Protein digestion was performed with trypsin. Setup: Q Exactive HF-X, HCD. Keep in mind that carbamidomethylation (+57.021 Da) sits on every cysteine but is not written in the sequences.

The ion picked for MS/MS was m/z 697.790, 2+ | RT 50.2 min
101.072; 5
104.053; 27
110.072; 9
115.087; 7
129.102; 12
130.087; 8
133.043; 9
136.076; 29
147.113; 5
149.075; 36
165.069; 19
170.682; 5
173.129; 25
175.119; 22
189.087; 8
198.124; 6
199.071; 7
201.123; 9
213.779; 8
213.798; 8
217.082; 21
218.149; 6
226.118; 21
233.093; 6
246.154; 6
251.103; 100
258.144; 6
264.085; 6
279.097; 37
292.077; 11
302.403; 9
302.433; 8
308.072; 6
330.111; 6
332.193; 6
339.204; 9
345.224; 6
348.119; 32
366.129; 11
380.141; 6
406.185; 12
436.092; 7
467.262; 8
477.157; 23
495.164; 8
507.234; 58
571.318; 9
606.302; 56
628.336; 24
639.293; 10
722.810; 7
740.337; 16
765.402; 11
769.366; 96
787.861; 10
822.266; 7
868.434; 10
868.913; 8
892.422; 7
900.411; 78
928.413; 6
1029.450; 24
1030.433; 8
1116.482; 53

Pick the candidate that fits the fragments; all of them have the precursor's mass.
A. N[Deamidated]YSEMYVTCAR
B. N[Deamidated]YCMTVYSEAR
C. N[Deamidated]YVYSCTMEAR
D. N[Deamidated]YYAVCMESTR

Answer: A
How many b and y ions does each candidate match? 11 for A, 4 for B, 4 for C and 3 for D.

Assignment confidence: confident
Peak identities: y1 (175.12), y2 (246.15), y3 (406.19), y4 (507.23), y5 (606.30), y6 (769.37), y7 (900.41), y8 (1029.45), y9 (1116.48), b2 (279.10), b3 (366.13), b3-H2O (348.12), b4-H2O (477.16), a2 (251.10), internal VT-CO (173.13), internal SE-CO (189.09), internal SE-H2O (199.07), internal VT (201.12), internal SE (217.08), M immonium (104.05), C(cam) immonium (133.04), Y immonium (136.08)